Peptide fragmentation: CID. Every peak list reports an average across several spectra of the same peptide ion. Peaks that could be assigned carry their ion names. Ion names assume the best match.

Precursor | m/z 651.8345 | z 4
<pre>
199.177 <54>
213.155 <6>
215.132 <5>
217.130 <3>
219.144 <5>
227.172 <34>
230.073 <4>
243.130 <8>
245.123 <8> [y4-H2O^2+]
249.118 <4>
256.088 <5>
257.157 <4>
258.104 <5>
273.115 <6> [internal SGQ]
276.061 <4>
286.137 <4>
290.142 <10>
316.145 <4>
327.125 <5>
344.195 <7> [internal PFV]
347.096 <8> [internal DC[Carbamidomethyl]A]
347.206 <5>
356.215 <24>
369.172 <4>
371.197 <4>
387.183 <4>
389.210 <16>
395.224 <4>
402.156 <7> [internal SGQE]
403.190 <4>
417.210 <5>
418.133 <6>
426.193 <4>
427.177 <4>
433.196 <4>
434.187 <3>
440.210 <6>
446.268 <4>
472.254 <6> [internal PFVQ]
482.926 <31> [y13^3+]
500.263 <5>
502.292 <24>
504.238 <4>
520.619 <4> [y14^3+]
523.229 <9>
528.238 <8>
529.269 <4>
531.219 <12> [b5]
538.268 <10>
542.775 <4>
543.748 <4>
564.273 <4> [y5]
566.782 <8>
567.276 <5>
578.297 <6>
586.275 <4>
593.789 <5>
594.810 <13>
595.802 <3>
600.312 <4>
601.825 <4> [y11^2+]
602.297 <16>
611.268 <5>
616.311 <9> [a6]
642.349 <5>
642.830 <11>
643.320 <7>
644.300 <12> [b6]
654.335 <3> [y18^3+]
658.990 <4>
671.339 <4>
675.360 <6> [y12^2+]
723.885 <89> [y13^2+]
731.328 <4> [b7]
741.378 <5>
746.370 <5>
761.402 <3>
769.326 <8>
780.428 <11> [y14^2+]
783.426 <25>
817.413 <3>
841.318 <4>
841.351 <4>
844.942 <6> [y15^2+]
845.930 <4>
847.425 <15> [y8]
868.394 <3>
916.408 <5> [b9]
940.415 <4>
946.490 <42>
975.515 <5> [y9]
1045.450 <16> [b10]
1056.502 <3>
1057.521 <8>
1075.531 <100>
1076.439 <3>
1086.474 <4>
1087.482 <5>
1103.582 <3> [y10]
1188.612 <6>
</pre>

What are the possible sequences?
AIDC[Carbamidomethyl]ALSGQELPFVQKPSVGC[Carbamidomethyl]SIK
How sure: 99%

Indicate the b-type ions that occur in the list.
b5, b6, b7, b9 and b10.

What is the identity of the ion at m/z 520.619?
It is y14^3+ at m/z 520.619: the last 14 residues (LPFVQKPSVGCSIK), charge 3+.

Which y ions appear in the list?
y5, y8, y9, y10, y11, y12, y13, y14, y15 and y18.